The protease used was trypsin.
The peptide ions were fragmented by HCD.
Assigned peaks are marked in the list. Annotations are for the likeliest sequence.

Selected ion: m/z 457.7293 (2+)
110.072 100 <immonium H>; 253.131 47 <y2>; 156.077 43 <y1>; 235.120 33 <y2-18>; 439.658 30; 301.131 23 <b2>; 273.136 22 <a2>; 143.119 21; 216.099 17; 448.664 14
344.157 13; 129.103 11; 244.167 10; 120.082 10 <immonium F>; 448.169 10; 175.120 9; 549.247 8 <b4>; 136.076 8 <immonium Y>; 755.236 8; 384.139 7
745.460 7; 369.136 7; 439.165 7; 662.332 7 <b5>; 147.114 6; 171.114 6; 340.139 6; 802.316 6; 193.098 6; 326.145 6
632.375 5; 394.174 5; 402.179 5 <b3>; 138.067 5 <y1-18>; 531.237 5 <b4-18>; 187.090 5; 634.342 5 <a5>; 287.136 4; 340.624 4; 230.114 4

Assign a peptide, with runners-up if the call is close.
HYTFLPH, 98%

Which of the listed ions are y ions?
y1 and y2.